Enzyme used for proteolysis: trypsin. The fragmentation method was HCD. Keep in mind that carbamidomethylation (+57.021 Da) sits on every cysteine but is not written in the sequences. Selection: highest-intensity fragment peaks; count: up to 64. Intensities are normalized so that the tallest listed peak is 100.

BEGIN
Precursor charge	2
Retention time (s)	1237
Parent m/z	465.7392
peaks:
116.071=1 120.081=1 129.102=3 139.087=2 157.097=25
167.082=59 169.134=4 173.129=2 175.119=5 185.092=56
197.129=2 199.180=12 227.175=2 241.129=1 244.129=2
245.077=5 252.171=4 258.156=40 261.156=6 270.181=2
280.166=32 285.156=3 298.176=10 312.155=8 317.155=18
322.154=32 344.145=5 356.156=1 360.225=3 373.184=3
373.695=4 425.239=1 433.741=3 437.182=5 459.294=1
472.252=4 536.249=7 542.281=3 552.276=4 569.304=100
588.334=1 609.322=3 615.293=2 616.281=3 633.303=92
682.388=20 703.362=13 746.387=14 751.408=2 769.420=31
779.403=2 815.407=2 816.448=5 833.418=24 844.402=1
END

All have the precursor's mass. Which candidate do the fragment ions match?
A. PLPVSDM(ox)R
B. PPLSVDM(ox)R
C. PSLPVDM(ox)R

Best fit: C

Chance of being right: 99%
Peak annotations:
a2	157.10
b2-H2O	167.08
internal PV-CO	169.13
y1	175.12
b2	185.09
internal PV	197.13
y2-CH4SO	258.16
a3	270.18
b3-H2O	280.17
y5-CH4SO 2+	285.16
b3	298.18
internal PVD	312.16
y5 2+	317.16
y2	322.15
y3-CH4SO	373.18
y6 2+	373.70
internal LPVD	425.24
precursor-CH4SO 2+	433.74
y3	437.18
y4-CH4SO	472.25
y4	536.25
y5-CH4SO	569.30
b6	609.32
y5-H2O	615.29
y5-NH3	616.28
y5	633.30
y6-CH4SO	682.39
y6	746.39
y7-CH4SO	769.42
y7-H2O	815.41
y7	833.42